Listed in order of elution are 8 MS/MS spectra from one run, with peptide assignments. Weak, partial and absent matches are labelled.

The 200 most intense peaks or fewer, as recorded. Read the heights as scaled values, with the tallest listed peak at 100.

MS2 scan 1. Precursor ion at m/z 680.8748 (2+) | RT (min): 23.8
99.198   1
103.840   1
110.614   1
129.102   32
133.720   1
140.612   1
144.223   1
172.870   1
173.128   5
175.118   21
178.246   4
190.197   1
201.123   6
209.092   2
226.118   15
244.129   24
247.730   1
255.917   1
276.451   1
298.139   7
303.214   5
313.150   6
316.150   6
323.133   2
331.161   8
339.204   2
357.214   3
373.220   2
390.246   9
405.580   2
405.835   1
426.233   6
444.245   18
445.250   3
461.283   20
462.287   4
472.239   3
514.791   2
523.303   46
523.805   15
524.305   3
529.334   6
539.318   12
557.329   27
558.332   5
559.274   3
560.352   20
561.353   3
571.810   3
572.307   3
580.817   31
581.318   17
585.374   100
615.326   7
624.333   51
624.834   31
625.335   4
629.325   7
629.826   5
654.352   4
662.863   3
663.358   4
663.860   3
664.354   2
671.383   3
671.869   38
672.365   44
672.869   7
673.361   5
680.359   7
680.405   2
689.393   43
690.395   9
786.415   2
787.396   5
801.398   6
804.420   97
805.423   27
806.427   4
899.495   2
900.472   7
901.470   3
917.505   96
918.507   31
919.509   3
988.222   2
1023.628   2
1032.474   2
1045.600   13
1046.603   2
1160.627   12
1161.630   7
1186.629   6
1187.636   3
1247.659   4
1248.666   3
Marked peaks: y1 at 175.12 | y2 at 303.21 | y3 at 390.25 | y4 at 461.28 | y5 at 560.35 | y6 at 689.39 | y7 at 804.42 | y8 at 917.51 | y9 at 1045.60 | y9²⁺ at 523.30 | y10 at 1160.63 | y10²⁺ at 580.82 | y11 at 1247.66 | y11²⁺ at 624.33 | b2 at 201.12 | b3 at 316.15 | b4 at 444.25 | b5 at 557.33 | b7 at 801.40 | b8 at 900.47 | b11 at 1186.63 | y3-NH3 at 373.22 | y6-H2O at 671.38 | y7-H2O at 786.42 | y7-NH3 at 787.40 | y8-H2O at 899.50 | y9-NH3²⁺ at 514.79 | y10-H2O²⁺ at 571.81 | y11-H2O²⁺ at 615.33 | b3-H2O at 298.14 | b4-H2O at 426.23 | b5-H2O at 539.32 | a2 at 173.13 | a5 at 529.33 | prec-H2O²⁺ at 671.87 | internal-DK at 244.13 | internal-SDK-H2O at 313.15 | internal-SDK at 331.16 | internal-DKL at 357.21 | internal-DKLD at 472.24 | b4 iso1 at 445.25 | y4 iso1 at 462.29 | y9²⁺ iso1 at 523.81 | y9²⁺ iso2 at 524.31 | b5 iso1 at 558.33 | y5 iso1 at 561.35 | y10-H2O²⁺ iso1 at 572.31 | y10²⁺ iso1 at 581.32 | y11²⁺ iso1 at 624.83 | y11²⁺ iso2 at 625.34 | prec-H2O²⁺ iso1 at 672.37 | prec-H2O²⁺ iso2 at 672.87 | y6 iso1 at 690.40 | y7 iso1 at 805.42 | y7 iso2 at 806.43 | b8 iso1 at 901.47 | y8 iso1 at 918.51 | y8 iso2 at 919.51 | y9 iso1 at 1046.60 | y10 iso1 at 1161.63 | b11 iso1 at 1187.64 | y11 iso1 at 1248.67
Possible identities:
1. LSDKLDEVASKR, 0.99
Modifications: none

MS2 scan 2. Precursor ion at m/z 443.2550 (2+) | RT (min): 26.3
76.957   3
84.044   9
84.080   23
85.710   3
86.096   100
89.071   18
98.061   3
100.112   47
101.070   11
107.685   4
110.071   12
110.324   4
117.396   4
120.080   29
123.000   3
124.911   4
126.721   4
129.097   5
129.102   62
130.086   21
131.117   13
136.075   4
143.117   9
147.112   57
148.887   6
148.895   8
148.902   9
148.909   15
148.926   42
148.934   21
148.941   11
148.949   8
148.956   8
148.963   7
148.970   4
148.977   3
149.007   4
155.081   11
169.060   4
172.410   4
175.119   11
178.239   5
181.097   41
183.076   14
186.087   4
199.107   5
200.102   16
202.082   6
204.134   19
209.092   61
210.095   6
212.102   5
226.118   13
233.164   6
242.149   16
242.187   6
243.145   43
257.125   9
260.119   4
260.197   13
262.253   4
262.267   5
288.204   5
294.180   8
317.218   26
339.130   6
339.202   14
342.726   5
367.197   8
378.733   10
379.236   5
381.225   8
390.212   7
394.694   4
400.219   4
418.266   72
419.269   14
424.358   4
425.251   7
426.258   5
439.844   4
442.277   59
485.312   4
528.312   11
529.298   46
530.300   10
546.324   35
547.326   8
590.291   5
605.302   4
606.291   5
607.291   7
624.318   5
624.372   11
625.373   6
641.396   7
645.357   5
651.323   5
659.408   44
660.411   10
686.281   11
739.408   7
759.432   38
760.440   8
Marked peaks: y1 at 147.11 | y2 at 260.20 | y3 at 317.22 | y4 at 418.27 | y5 at 546.32 | y6 at 659.41 | y7²⁺ at 378.73 | y1-H2O at 129.10 | y1-NH3 at 130.09 | y2-H2O at 242.19 | y5-H2O at 528.31 | y5-NH3 at 529.30 | y6-H2O at 641.40 | b2-H2O at 209.09 | a2 at 199.11 | internal-PLQ at 339.20 | internal-LQTG at 400.22 | imm(E-H2O) at 84.04 | imm(K-NH3) at 84.08 | imm(L/I) at 86.10 | imm(Q) at 101.07 | b2-H2O iso1 at 210.10 | y7²⁺ iso1 at 379.24 | y4 iso1 at 419.27 | y5-NH3 iso1 at 530.30 | y5 iso1 at 547.33 | y6 iso1 at 660.41
Possible identities:
1. EPLQTGLK, 0.99
Modifications: none

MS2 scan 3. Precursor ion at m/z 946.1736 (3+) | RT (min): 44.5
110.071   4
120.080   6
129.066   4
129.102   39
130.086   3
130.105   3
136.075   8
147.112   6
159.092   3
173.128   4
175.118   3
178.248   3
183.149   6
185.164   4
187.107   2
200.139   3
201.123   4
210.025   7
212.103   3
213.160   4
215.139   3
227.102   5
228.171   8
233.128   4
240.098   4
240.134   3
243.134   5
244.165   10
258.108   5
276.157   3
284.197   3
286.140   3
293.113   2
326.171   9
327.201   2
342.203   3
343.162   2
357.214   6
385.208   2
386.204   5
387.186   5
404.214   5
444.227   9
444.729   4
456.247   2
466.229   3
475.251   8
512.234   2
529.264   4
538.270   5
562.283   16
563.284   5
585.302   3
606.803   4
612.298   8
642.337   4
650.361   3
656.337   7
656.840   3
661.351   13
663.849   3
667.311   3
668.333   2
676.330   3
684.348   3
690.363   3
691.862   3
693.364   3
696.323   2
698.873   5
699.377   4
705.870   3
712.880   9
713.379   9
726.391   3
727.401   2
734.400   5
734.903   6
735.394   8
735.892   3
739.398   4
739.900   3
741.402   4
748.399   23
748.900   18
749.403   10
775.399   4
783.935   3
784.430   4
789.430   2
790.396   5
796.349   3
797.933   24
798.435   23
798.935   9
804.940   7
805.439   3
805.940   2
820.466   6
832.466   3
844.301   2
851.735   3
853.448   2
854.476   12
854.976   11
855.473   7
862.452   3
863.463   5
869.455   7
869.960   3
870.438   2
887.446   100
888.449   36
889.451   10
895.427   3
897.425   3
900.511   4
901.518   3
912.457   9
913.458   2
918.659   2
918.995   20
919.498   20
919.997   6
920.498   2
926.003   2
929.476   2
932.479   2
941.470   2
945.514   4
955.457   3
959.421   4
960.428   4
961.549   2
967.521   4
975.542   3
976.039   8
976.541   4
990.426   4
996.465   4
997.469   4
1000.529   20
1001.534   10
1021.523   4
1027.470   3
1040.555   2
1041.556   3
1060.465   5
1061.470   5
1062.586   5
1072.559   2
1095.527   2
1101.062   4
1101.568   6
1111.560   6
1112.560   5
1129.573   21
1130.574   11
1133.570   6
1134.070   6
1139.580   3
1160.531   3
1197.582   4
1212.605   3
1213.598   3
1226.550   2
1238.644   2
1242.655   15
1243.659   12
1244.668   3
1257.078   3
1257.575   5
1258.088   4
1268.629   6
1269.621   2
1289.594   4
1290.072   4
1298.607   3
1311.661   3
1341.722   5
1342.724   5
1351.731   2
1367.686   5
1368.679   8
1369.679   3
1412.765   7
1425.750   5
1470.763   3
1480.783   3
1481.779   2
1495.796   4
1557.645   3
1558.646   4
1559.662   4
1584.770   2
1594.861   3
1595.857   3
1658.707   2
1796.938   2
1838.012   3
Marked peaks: y1 at 147.11 | y2 at 276.16 | y3 at 404.21 | y4 at 475.25 | y5 at 562.28 | y6 at 661.35 | y7 at 790.40 | y8 at 887.45 | y8²⁺ at 444.23 | y9 at 1000.53 | y10 at 1129.57 | y11 at 1242.66 | y12 at 1341.72 | y13 at 1412.77 | b2 at 228.17 | b3 at 357.21 | b5 at 529.26 | b6 at 676.33 | b7 at 775.40 | b8 at 912.46 | b9 at 1040.56 | b11 at 1212.61 | b11²⁺ at 606.80 | b12 at 1311.66 | b12²⁺ at 656.34 | b13²⁺ at 712.88 | b14 at 1495.80 | b14²⁺ at 748.40 | b15 at 1594.86 | b15²⁺ at 797.93 | b16²⁺ at 854.48 | b17²⁺ at 919.00 | b18²⁺ at 975.54 | y1-H2O at 129.10 | y1-NH3 at 130.09 | y3-H2O at 386.20 | y3-NH3 at 387.19 | y10-H2O at 1111.56 | b5-NH3 at 512.23 | b8-NH3 at 895.43 | b14-H2O²⁺ at 739.40 | internal-VL-CO at 185.16 | internal-VS at 187.11 | internal-VL at 213.16 | internal-LE-CO at 215.14 | internal-PE at 227.10 | internal-QE-H2O at 240.10 | internal-LE at 243.13 | internal-QE at 258.11 | internal-VLA at 284.20 | internal-PEV at 326.17 | internal-VLE at 342.20 | internal-GDVL at 385.21 | internal-PEVSAQ at 612.30 | imm(H) at 110.07 | imm(F) at 120.08 | y1-H2O iso1 at 130.11 | y8²⁺ iso1 at 444.73 | y5 iso1 at 563.28 | b12²⁺ iso1 at 656.84 | b13²⁺ iso1 at 713.38 | b14-H2O²⁺ iso1 at 739.90 | b14²⁺ iso1 at 748.90 | b14²⁺ iso2 at 749.40 | b15²⁺ iso1 at 798.44 | b15²⁺ iso2 at 798.94 | b16²⁺ iso1 at 854.98 | b16²⁺ iso2 at 855.47 | y8 iso1 at 888.45 | y8 iso2 at 889.45 | b8 iso1 at 913.46 | b17²⁺ iso1 at 919.50 | b17²⁺ iso2 at 920.00 | b17²⁺ iso3 at 920.50 | y9 iso1 at 1001.53 | b9 iso1 at 1041.56 | y10-H2O iso1 at 1112.56 | y10 iso1 at 1130.57 | b11 iso1 at 1213.60 | y11 iso1 at 1243.66 | y11 iso2 at 1244.67 | y12 iso1 at 1342.72 | b15 iso1 at 1595.86
Possible identities:
1. VKEGDFVHKGDVLAVLEIPEVSAQEK, 0.99
Modifications: none

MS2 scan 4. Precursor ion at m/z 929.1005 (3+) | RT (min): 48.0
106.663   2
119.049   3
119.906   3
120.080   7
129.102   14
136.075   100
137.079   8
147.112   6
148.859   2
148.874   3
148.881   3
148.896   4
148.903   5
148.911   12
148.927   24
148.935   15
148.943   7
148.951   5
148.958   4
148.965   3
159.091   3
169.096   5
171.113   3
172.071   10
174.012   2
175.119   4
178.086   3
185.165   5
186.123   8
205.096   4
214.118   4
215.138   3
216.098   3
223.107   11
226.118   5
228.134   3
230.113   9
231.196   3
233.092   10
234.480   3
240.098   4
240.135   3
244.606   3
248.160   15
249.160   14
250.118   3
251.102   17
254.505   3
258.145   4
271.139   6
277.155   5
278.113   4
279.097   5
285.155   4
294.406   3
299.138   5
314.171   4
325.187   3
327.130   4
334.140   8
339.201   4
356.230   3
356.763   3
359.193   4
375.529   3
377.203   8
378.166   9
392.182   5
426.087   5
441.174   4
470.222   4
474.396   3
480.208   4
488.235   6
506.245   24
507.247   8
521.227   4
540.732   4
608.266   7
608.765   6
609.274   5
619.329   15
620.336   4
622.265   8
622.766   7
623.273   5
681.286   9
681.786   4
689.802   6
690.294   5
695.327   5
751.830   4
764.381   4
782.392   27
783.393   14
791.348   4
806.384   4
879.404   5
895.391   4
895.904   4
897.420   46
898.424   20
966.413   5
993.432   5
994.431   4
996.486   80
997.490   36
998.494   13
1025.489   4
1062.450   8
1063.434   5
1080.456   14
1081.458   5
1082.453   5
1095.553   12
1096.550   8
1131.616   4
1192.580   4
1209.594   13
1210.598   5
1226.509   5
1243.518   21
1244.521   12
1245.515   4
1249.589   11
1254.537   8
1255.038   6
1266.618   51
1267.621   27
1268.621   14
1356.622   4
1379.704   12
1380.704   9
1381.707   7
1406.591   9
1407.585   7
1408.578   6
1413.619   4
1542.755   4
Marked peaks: y1 at 147.11 | y2 at 248.16 | y3 at 377.20 | y4 at 506.25 | y5 at 619.33 | y6 at 782.39 | y7 at 897.42 | y8 at 996.49 | y9 at 1095.55 | y10 at 1209.59 | y11 at 1266.62 | y12 at 1379.70 | y13 at 1542.76 | b2 at 251.10 | b4 at 480.21 | b8 at 966.41 | b9 at 1080.46 | b9²⁺ at 540.73 | b10 at 1243.52 | b10²⁺ at 622.27 | b11 at 1406.59 | y1-H2O at 129.10 | y3-H2O at 359.19 | y4-H2O at 488.24 | y6-H2O at 764.38 | y7-H2O at 879.40 | y10-NH3 at 1192.58 | y11-NH3 at 1249.59 | b2-H2O at 233.09 | b3-H2O at 334.14 | b9-H2O at 1062.45 | b9-NH3 at 1063.43 | b12-NH3²⁺ at 751.83 | a2 at 223.11 | internal-LG at 171.11 | internal-GN at 172.07 | internal-NV-CO at 186.12 | internal-NV at 214.12 | internal-TQ at 230.11 | internal-EK-H2O at 240.14 | internal-YL-CO at 249.16 | internal-NY-CO at 250.12 | internal-EK at 258.15 | internal-GNV at 271.14 | internal-YL at 277.16 | internal-NY at 278.11 | internal-DY at 279.10 | internal-LGN at 285.16 | internal-YY-CO at 299.14 | internal-VVD at 314.17 | internal-YY at 327.13 | internal-VDY at 378.17 | internal-DYI at 392.18 | internal-NYY at 441.17 | imm(Y) at 136.08 | imm(Y) iso1 at 137.08 | y4 iso1 at 507.25 | y5 iso1 at 620.34 | b10²⁺ iso1 at 622.77 | b10²⁺ iso2 at 623.27 | y6 iso1 at 783.39 | y7 iso1 at 898.42 | y8 iso1 at 997.49 | y8 iso2 at 998.49 | b9 iso1 at 1081.46 | b9 iso2 at 1082.45 | y9 iso1 at 1096.55 | y10 iso1 at 1210.60 | b10 iso1 at 1244.52 | b10 iso2 at 1245.52 | y11 iso1 at 1267.62 | y11 iso2 at 1268.62 | y12 iso1 at 1380.70 | y12 iso2 at 1381.71 | b11 iso1 at 1407.59 | b11 iso2 at 1408.58
Possible identities:
1. YSTQDNEKNYYLGNVVDYIEETK, 0.99
Modifications: none

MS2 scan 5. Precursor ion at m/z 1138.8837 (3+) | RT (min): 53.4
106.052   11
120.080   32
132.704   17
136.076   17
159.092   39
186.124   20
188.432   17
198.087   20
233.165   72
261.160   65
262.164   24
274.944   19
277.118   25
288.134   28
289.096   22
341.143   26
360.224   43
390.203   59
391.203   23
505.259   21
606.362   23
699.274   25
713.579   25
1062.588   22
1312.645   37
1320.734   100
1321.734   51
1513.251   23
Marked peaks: y3 at 360.22 | y5 at 606.36 | y12 at 1320.73 | b2 at 261.16 | b3 at 390.20 | a2 at 233.17 | internal-GK at 186.12 | internal-FE at 277.12 | internal-WT at 288.13 | internal-PNE at 341.14 | internal-PNEGWD at 699.27 | imm(F) at 120.08 | imm(Y) at 136.08 | imm(W) at 159.09 | b2 iso1 at 262.16 | b3 iso1 at 391.20 | y12 iso1 at 1321.73
Possible identities:
1. LFEWTDPNEGWDGTFNGKPVAQGVYFVNVK, 0.60

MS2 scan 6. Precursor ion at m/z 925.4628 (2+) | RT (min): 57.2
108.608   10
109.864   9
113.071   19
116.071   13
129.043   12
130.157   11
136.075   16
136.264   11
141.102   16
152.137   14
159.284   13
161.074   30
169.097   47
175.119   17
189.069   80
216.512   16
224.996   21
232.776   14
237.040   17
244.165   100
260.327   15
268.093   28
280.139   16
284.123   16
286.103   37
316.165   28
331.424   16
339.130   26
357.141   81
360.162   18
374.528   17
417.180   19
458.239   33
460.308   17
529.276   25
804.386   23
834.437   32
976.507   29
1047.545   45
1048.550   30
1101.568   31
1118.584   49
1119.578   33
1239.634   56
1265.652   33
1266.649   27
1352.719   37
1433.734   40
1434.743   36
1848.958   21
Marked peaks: y2 at 244.17 | y7 at 834.44 | y9 at 976.51 | y10 at 1047.55 | y11 at 1118.58 | y12 at 1265.65 | y14 at 1433.73 | b2 at 189.07 | b4 at 417.18 | a2 at 161.07 | internal-DPA at 284.12 | internal-PAF at 316.17 | internal-PAFAA at 458.24 | internal-PAFAAA at 529.28 | y10 iso1 at 1048.55 | y11 iso1 at 1119.58 | y12 iso1 at 1266.65 | y14 iso1 at 1434.74
Possible identities:
1. GMLDPAFAAAAFNLTDPK, 0.90
Modifications: none

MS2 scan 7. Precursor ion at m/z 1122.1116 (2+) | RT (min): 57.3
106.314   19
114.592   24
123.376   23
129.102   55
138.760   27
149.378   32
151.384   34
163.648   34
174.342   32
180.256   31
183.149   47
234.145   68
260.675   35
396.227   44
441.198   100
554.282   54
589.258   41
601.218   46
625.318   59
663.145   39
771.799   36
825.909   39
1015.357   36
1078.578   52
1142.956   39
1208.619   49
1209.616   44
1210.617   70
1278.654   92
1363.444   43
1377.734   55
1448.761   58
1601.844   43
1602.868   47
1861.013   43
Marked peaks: y2 at 234.15 | y10 at 1078.58 | y12 at 1278.65 | y13 at 1377.73 | y14 at 1448.76 | y1-H2O at 129.10 | internal-PLDD at 441.20 | internal-PLDDI at 554.28 | internal-PLDDIA at 625.32
Possible identities:
1. KLPLDDIAVAEGLGFDELLSK, 0.90
Modifications: none

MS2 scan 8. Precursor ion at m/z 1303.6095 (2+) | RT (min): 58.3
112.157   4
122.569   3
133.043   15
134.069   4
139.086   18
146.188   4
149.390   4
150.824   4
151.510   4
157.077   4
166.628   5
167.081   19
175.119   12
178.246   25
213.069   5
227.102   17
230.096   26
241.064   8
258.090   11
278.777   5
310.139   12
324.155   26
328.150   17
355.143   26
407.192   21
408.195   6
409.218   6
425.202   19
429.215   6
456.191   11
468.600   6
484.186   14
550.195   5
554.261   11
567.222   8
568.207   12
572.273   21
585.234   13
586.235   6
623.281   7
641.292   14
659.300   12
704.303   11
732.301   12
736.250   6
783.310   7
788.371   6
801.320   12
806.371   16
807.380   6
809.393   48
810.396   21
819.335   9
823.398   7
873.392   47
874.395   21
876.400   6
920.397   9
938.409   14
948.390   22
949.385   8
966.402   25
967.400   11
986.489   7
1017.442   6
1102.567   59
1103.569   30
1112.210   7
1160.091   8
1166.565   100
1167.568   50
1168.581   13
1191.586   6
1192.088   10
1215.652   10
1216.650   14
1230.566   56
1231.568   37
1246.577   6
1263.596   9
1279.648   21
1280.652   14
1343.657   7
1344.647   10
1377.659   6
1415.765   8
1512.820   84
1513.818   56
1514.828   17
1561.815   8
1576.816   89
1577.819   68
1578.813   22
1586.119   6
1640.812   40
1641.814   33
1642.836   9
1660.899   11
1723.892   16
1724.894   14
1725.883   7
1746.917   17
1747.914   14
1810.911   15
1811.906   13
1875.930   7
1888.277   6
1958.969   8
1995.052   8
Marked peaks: y1 at 175.12 | y3 at 409.22 | y7 at 873.39 | y10 at 1230.57 | y11 at 1343.66 | y14 at 1640.81 | b2 at 258.09 | b3 at 355.14 | b4 at 484.19 | b5 at 585.23 | b6 at 732.30 | b7 at 819.34 | b8 at 966.40 | y7-CH4SO at 809.39 | y11-CH4SO at 1279.65 | y14-CH4SO at 1576.82 | y15-CH4SO at 1723.89 | y16-CH4SO at 1810.91 | y20-NH3²⁺ at 1166.57 | b5-H2O at 567.22 | b7-H2O at 801.32 | b8-H2O at 948.39 | a1 at 133.04 | a2 at 230.10 | a4 at 456.19 | a6 at 704.30 | a8 at 938.41 | internal-PET-H2O at 310.14 | internal-PPE at 324.16 | internal-PET at 328.15 | internal-PPET at 425.20 | internal-PPETF at 572.27 | internal-PPETFS at 659.30 | b5 iso1 at 586.24 | y7-CH4SO iso1 at 810.40 | y7 iso1 at 874.40 | b8-H2O iso1 at 949.39 | b8 iso1 at 967.40 | y10 iso1 at 1231.57 | y11-CH4SO iso1 at 1280.65 | y14-CH4SO iso1 at 1577.82 | y14-CH4SO iso2 at 1578.81 | y14 iso1 at 1641.81 | y15-CH4SO iso1 at 1724.89 | y15-CH4SO iso2 at 1725.88 | y16-CH4SO iso1 at 1811.91
Possible identities:
1. C[Carbamidomethyl]PPETFSFPSLLPM[Oxidation]IPGM[Oxidation]YAYR, 0.99
Modifications: carbamidomethylation on C1, oxidation on M14 and oxidation on M18

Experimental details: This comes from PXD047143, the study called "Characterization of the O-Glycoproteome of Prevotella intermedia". The origin of the sample is Prevotella intermedia ATCC 25611 = DSM 20706. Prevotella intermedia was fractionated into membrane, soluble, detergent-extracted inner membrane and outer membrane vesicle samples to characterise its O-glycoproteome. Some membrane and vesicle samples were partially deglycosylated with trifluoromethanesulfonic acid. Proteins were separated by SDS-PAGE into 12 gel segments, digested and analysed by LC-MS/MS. Experimental condition: strain: ATCC 25611. Protein digestion was performed with trypsin. Source instrument: Orbitrap Fusion Lumos.